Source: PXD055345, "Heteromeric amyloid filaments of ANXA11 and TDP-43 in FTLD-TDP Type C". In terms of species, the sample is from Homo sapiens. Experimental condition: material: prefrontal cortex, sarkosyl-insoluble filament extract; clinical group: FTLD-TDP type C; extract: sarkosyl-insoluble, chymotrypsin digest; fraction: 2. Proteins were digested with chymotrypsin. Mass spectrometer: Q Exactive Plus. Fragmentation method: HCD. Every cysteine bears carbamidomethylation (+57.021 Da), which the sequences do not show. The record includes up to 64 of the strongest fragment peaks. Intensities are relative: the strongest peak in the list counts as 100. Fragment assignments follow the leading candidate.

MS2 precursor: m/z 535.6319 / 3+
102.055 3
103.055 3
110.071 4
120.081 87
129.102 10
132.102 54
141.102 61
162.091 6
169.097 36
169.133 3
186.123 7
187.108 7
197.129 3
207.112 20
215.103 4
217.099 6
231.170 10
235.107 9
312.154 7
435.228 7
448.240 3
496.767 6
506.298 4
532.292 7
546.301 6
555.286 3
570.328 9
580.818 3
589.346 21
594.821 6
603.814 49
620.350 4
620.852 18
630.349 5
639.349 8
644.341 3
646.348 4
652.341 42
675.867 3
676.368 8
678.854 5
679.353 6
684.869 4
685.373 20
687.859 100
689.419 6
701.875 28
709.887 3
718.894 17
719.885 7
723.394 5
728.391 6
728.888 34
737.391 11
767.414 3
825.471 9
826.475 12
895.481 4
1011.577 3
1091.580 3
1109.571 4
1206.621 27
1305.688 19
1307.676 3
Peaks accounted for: 102.06 -> imm. E, 132.10 -> y1, 141.10 -> a2, 169.10 -> b2, 169.13 -> int PV-CO, 187.11 -> int VD-CO, 197.13 -> int PV, 215.10 -> int VD, 231.17 -> y2, 312.15 -> int PVD, 496.77 -> b9^2, 532.29 -> b10^2, 580.82 -> b11^2, 630.35 -> b12^2, 678.85 -> b13-H2O^2, 679.35 -> b13-NH3^2, 687.86 -> b13^2, 709.89 -> y13-H2O^2, 718.89 -> y13^2, 728.39 -> b14-H2O^2, 728.89 -> b14-NH3^2, 737.39 -> b14^2, 767.41 -> y14^2
Candidate: APPGQQKREAPVDVL (99%)
Chemical formula: C70H117N21O22 | Error: +3.5 ppm | Share of listed intensity explained: 44% | Bond coverage: 8 of 14 | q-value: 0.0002 | Taxon: Homo sapiens | Order not fixed by the main ion series: P3-E9